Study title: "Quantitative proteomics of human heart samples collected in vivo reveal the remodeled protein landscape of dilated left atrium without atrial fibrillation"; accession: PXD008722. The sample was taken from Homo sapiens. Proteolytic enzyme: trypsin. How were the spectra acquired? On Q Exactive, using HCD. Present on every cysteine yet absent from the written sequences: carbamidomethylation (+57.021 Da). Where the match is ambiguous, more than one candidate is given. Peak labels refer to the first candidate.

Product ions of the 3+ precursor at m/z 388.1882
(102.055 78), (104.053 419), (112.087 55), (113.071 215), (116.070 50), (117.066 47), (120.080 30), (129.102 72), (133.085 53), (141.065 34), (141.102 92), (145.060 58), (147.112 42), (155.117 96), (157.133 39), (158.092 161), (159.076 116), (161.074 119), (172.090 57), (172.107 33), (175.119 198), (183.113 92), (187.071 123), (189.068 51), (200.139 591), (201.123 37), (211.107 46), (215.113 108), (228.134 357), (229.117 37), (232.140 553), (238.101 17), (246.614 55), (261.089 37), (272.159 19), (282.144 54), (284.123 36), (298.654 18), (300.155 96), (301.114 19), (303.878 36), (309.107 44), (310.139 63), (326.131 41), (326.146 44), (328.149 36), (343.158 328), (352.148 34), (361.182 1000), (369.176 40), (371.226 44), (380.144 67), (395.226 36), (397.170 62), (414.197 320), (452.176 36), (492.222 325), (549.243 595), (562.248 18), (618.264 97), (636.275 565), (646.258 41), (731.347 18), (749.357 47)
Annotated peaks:
- y1 +R, 175.119
- y2 +G, 232.140
- y3 +E, 361.182
- y4 +M, 492.222
- y4^2, 246.614
- y5 +G, 549.243
- y6 +S, 636.275
- y7 +L, 749.357
- b2 +NI, 228.134
- b3 +D, 343.158
- b4 +A, 414.197
- y1-NH3, 158.092
- y2-NH3, 215.113
- y3-H2O^2, 172.090
- y4-NH3^2, 238.101
- y6-H2O, 618.264
- y7-H2O, 731.347
- b2-NH3, 211.107
- b3-NH3, 326.131
- b4-NH3, 397.170
- a2, 200.139
- internal-SG-CO, 117.066
- internal-SG, 145.060
- internal-DA-CO, 159.076
- internal-GM-CO, 161.074
- internal-LS-H2O, 183.113
- internal-DA, 187.071
- internal-GM, 189.068
- internal-LS, 201.123
- internal-ID, 229.117
- internal-ME, 261.089
- internal-ALS, 272.159
- internal-IDA, 300.155
- imm E, 102.055
- imm M, 104.053
- imm R-NH3, 112.087
Peptide: NIDALSGMEGR
Confidence: 99%
Mods: none | Chemical formula: C46H79N15O18S | Mass error: -1.8 ppm | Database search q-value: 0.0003 | Source protein: Troponin I, cardiac muscle (TNNI3, P19429) | Precursor neutral mass: 1161.543 Da | Stretches of unproven order: N1-I2